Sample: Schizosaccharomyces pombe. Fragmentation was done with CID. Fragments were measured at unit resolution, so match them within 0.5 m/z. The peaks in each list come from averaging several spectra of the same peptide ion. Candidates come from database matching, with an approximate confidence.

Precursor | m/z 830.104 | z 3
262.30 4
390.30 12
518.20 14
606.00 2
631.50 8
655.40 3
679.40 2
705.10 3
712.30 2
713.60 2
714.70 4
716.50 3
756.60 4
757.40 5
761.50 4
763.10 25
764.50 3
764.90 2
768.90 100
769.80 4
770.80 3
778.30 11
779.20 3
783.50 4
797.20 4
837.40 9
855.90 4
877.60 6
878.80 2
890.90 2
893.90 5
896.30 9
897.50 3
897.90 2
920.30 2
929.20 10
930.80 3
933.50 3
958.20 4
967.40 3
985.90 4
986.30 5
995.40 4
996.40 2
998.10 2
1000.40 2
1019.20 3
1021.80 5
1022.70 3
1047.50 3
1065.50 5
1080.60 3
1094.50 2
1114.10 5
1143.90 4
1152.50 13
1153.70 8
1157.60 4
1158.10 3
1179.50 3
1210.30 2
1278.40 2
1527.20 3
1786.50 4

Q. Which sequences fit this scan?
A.
1. AIPIVEAMAALVVM[Oxidation]DAVM[Oxidation]IQQSR | 0.99

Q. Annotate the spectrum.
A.
262.30 → y2
390.30 → y3
518.20 → y4
631.50 → y5
655.40 → y11^2
778.30 → y6
779.20 → y6 iso1
797.20 → y14^2
877.60 → y7
896.30 → b9
929.20 → b18^2
933.50 → y17^2
986.30 → b19^2
998.10 → y18^2
1080.60 → b11
1114.10 → b21^2
1152.50 → y21^2
1157.60 → b22^2

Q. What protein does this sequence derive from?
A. Chorismate synthase (SPCC1223.14, O74413), residues 362 to 384.

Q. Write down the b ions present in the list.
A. b9, b11, b18, b19, b21 and b22.

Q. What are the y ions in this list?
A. y2, y3, y4, y5, y6, y7, y11, y14, y17, y18 and y21.